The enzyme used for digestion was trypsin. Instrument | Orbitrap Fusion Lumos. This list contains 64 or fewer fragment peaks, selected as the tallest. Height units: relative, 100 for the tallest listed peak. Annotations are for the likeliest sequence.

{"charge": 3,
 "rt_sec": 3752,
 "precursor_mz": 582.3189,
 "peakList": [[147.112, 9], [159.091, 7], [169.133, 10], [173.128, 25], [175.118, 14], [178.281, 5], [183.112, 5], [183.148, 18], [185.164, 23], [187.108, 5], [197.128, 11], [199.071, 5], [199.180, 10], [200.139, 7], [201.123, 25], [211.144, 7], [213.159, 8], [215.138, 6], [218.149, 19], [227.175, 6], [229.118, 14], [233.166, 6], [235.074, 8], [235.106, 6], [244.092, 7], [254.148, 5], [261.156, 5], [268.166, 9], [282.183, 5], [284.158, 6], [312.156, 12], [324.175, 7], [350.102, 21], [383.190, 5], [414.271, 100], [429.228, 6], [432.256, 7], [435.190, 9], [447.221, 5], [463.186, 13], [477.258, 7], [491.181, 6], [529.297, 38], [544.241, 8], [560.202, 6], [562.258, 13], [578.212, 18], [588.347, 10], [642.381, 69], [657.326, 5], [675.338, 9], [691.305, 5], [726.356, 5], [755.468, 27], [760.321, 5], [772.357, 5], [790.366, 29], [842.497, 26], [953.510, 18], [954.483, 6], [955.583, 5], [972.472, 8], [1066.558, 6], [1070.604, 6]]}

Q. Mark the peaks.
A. y4 (414.271), y6 (642.381), y5 (529.297), b7 (790.366), y7 (755.468), y8 (842.497), y2-NH3 (201.123), a2 (185.164), internal SM(+15.99)D (350.102), y2 (218.149), internal DI (229.118), b5 (562.258), internal LSM(+15.99)D (463.186), internal DPV (312.156), internal PV (197.128), internal LL-CO (199.180), internal PV-CO (169.133), b6 (675.338), y1 (147.112), internal PVA (268.166), b9-H2O (972.472), internal SM(+15.99) (235.074), b2 (213.159), b5-H2O (544.241), y2-H2O (200.139), y10 (1070.604), internal M(+15.99)DID (491.181), internal LL (227.175), b4 (447.221), b3-H2O (282.183), b7-H2O (772.357), internal DPVA (383.190), y9 (955.583), b6-H2O (657.326)

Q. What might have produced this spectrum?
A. VLSM(+15.99)DIDLSLLDPVAK
Conf.: high
Competing matches: -

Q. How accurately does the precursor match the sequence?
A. From the calculated m/z, 582.3182, an error of +1.2 ppm follows.

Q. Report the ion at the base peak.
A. The signal at m/z 414.271 is annotated y4: the last 4 residues (PVAK), charge 1+.

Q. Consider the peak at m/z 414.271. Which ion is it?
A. m/z 414.271 = y4; the last 4 residues (PVAK), charge 1+.